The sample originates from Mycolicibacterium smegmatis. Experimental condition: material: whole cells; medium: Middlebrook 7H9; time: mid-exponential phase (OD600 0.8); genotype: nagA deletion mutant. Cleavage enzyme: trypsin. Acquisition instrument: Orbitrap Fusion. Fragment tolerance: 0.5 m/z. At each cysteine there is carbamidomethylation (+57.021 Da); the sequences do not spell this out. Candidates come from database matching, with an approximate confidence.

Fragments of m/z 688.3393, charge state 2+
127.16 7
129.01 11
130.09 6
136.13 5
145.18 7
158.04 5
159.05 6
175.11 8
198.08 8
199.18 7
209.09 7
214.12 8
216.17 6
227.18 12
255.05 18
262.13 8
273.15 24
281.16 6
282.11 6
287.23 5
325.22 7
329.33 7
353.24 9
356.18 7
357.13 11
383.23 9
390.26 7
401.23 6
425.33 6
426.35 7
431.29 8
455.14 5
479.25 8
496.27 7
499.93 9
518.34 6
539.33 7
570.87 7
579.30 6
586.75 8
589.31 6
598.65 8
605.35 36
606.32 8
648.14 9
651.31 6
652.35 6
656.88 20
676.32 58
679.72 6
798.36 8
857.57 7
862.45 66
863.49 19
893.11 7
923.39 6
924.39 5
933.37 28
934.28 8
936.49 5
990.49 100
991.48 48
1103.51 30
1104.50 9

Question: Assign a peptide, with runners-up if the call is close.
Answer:
1. GSQLGAWASQQSR, firm

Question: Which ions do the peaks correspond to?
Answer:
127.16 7 b2-H2O
129.01 11 ?
130.09 6 ?
136.13 5 ?
145.18 7 b2
158.04 5 y1-NH3
159.05 6 imm. W
175.11 8 y1
198.08 8 ?
199.18 7 ?
209.09 7 ?
214.12 8 ?
216.17 6 ?
227.18 12 ?
255.05 18 b3-H2O
262.13 8 y2
273.15 24 b3
281.16 6 ?
282.11 6 ?
287.23 5 ?
325.22 7 ?
329.33 7 ?
353.24 9 ?
356.18 7 ?
357.13 11 ?
383.23 9 ?
390.26 7 y3
401.23 6 ?
425.33 6 b5-H2O
426.35 7 b5-NH3
431.29 8 ?
455.14 5 ?
479.25 8 ?
496.27 7 b6-H2O
499.93 9 ?
518.34 6 y4
539.33 7 ?
570.87 7 ?
579.30 6 ?
586.75 8 ?
589.31 6 ?
598.65 8 ?
605.35 36 y5
606.32 8 y5 iso1
648.14 9 ?
651.31 6 ?
652.35 6 ?
656.88 20 ?
676.32 58 y6
679.72 6 ?
798.36 8 ?
857.57 7 ?
862.45 66 y7
863.49 19 y7 iso1
893.11 7 ?
923.39 6 ?
924.39 5 ?
933.37 28 y8
934.28 8 y8 iso1
936.49 5 ?
990.49 100 y9
991.48 48 y9 iso1
1103.51 30 y10
1104.50 9 y10 iso1

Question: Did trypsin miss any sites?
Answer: No.

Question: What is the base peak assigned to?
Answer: The ion y9 accounts for m/z 990.49: the last 9 residues (GAWASQQSR), charge 1+.